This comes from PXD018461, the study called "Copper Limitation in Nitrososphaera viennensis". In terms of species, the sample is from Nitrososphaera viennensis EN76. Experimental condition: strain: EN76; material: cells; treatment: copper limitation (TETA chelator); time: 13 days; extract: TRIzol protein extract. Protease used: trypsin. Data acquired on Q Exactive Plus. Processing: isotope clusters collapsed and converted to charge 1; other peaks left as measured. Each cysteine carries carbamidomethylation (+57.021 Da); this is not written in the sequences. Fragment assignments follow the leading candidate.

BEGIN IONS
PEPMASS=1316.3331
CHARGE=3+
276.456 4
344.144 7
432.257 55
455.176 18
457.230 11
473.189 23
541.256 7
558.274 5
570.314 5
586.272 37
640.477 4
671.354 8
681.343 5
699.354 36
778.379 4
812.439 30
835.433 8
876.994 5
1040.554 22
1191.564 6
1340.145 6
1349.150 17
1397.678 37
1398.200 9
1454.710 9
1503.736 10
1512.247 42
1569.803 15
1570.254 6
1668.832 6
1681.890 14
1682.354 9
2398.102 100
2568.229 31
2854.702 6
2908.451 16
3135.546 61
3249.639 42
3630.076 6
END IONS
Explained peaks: y4 432.257, y14++ 778.379, y15 1668.832, y26++ 1397.678, y29 3135.546, b4 473.189, b5 586.272, b6 699.354, b7 812.439, b9 1040.554, b4-H2O 455.176, b6-H2O 681.343, a5 558.274, internal LDD 344.144, internal LDDI 457.230
Top candidate: ELDDILLLDIVQGLPQGEAMDINHQLSERGSDSVAR (0.90)
Intensity explained: 48%; Backbone bonds with an ion: 9 of 35; Taxon: Nitrososphaera viennensis; Neutral mass: 3945.977 Da; Residues whose order the peaks leave open: E1-D4, L8-D9, V11-D21, N23-D32, S33-R36